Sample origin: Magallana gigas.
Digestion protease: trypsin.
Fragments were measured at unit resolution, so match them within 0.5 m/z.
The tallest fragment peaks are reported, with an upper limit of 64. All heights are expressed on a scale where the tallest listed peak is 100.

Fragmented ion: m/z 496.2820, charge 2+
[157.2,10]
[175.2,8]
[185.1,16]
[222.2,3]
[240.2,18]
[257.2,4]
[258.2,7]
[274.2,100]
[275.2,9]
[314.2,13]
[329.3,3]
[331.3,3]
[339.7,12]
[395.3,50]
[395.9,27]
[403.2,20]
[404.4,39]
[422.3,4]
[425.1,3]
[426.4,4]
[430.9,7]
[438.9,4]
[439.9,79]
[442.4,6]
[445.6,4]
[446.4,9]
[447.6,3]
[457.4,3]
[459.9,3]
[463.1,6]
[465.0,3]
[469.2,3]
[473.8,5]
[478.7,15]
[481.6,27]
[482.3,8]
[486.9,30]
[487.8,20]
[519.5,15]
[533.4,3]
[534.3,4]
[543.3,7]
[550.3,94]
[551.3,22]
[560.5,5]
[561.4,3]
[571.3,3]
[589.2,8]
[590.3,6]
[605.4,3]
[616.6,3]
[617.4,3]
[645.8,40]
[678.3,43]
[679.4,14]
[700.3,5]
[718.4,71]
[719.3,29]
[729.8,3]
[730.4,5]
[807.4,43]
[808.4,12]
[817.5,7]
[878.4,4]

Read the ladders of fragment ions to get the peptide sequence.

With m/z 496.2820 and charge 2+, the precursor has a neutral mass of 990.549 Da.

For the y series, read from the C-terminus and start from water plus a proton (19.018):
y1 175.2: +156.2 = R
y2 274.2: +99.0 = V
y3 403.2: +129.0 = E
y4 550.3: +147.1 = F
y5 678.3: +128.0 = K/Q
y6 807.4: +129.1 = E
y7 878.4: +71.0 = A
Delta mass, final y ion to intact peptide (MH+): 113.2 = L/I

b ladder, starting at 1.007 for a proton, read from the N-terminus:
b2 185.1: +184.1 = a gap, perhaps A + L/I, or P + S
b3 314.2: +129.1 = E
b4 442.4: +128.2 = K/Q
b5 589.2: +146.8 = F
b6 718.4: +129.2 = E
b7 817.5: +99.1 = V
Going from the last b ion to the whole peptide (MH+ minus water): 156.0 = R

Sequence matched: LAEKFEVR (theoretical mass 990.550 Da). The steps do not tell L from I or K from Q, so the letters chosen there are not shown by the ladders.

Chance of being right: 99%
Assignments: {"175.2": "y1", "274.2": "y2", "403.2": "y3", "550.3": "y4", "678.3": "y5", "339.7": "y5 2+", "807.4": "y6", "404.4": "y6 2+", "878.4": "y7", "439.9": "y7 2+", "185.1": "b2", "314.2": "b3", "442.4": "b4", "589.2": "b5", "718.4": "b6", "817.5": "b7", "257.2": "y2-NH3", "533.4": "y4-NH3", "425.1": "b4-NH3", "571.3": "b5-H2O", "700.3": "b6-H2O", "157.2": "a2", "486.9": "precursor-H2O 2+", "551.3": "y4 13C", "679.4": "y5 13C", "719.3": "b6 13C", "808.4": "y6 13C"}